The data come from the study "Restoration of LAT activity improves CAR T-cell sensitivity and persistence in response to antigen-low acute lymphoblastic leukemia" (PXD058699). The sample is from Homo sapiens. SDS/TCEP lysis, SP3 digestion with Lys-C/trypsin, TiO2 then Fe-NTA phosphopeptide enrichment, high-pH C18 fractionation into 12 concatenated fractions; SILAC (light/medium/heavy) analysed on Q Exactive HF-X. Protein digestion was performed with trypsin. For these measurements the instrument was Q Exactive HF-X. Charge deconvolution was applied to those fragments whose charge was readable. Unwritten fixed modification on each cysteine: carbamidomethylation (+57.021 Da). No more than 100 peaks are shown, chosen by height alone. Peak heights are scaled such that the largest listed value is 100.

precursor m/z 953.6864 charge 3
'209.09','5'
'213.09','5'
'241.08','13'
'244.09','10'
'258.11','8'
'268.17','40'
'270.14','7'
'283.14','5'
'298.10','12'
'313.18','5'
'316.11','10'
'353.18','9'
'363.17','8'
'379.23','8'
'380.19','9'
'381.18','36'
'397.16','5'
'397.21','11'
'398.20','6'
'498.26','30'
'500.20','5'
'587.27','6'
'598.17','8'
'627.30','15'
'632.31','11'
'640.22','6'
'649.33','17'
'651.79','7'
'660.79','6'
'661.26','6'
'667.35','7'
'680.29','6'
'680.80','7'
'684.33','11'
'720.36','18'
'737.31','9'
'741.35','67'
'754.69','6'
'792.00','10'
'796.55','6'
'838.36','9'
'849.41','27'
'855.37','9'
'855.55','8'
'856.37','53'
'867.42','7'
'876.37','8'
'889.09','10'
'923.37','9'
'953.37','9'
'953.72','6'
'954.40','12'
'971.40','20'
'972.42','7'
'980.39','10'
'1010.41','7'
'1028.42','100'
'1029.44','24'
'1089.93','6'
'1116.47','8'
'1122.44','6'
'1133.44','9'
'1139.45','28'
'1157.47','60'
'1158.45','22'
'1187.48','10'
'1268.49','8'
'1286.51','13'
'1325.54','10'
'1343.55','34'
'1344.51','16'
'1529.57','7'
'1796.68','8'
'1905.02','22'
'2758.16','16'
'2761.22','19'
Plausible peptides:
1) QPATPTAAES[Phospho]S[Phospho]EGEGEEGDDGGETESR[Label:13C(6)] (low)
2) QPATPT[Phospho]AAES[Phospho]SEGEGEEGDDGGETESR[Label:13C(6)] (very low)
3) QPATPT[Phospho]AAESS[Phospho]EGEGEEGDDGGETESR[Label:13C(6)] (very low)
Source protein: ATPase WRNIP1 (WRNIP1, Q96S55)
Residues: 82-108
Protein's organism: Homo sapiens
Neutral mass: 2858.037 Da
Identified fragments (best match):
- 268.17: y2
- 397.21: y3
- 498.26: y4
- 627.30: y5
- 684.33: y6
- 741.35: y7
- 856.37: y8
- 971.40: y9
- 1028.42: y10
- 1157.47: y11
- 1286.51: y12
- 1343.55: y13
- 398.20: b4
- 667.35: b7
- 867.42: b9
- 838.36: y8-H2O
- 1010.41: y10-H2O
- 1139.45: y11-H2O
- 1268.49: y12-H2O
- 1325.54: y13-H2O
- 209.09: b2-NH3
- 380.19: b4-H2O
- 381.18: b4-NH3
- 649.33: b7-H2O
- 720.36: b8-H2O
- 849.41: b9-H2O
- 244.09: internal GEG
- 270.14: internal PAT
- 298.10: internal EGE-H2O
- 316.11: internal EGE